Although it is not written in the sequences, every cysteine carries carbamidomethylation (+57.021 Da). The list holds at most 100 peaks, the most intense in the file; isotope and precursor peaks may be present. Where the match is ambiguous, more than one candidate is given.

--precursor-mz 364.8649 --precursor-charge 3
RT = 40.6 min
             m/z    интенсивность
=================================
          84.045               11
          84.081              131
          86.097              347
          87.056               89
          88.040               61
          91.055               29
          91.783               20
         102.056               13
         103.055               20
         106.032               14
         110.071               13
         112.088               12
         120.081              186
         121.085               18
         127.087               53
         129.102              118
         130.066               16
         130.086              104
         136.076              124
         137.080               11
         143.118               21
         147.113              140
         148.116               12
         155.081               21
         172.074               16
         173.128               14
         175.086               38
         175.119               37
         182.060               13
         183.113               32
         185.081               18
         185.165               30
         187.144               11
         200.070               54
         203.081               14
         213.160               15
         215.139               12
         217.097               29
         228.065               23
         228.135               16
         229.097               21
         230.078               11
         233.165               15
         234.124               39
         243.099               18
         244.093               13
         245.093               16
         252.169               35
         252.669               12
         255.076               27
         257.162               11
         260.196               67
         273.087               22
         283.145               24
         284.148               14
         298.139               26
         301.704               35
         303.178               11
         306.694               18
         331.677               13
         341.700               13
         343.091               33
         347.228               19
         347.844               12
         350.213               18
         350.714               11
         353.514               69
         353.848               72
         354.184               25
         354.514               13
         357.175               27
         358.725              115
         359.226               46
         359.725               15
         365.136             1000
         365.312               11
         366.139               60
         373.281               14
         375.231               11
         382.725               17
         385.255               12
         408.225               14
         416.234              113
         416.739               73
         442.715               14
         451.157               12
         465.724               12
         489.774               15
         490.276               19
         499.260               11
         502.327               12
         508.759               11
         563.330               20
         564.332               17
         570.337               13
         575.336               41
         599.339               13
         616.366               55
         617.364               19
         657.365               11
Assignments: 147.113 = y1, 260.196 = y2, 347.228 = y3, 252.169 = y4^2, 301.704 = y5^2, 358.725 = y6^2, 416.234 = y7^2, 489.774 = y8^2, 129.102 = y1-H2O, 130.086 = y1-NH3, 350.213 = y6-NH3^2, 245.093 = b2-NH3, 87.056 = a1, 234.124 = a2, 230.078 = int DN, 84.081 = immonium K-NH3, 86.097 = immonium L/I, 88.040 = immonium D, 112.088 = immonium R-NH3, 120.081 = immonium F, 121.085 = immonium F iso1, 148.116 = y1 iso1, 252.669 = y4^2 iso1, 350.714 = y6-NH3^2 iso1, 359.226 = y6^2 iso1, 359.725 = y6^2 iso2, 416.739 = y7^2 iso1, 490.276 = y8^2 iso1
Call: NFDNVRSLK 99%
Modified residues: none
Formula: C47H77N15O15
Calculated monoisotopic mass: 1091.5724 Da
Mass error: +0.5 ppm
Bonds covered: 8 of 8
Protein: Beta-crystallin A1 (Cryba1, P02525)
Precursor neutral mass: 1091.573 Da
Stretches of unproven order: none

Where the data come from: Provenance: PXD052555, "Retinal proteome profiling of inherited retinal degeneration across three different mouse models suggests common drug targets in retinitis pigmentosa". The specimen is from Mus musculus. Sample conditions: material: retina; genotype: Pde6b rd10 homozygous; health: retinitis pigmentosa model; time: postnatal day 38; setting: dark rearing to postnatal day 28, then cyclic light rearing for 9 days; sex: female. Protein cleavage by trypsin. The instrument in this experiment was Q Exactive; ions were fragmented by HCD.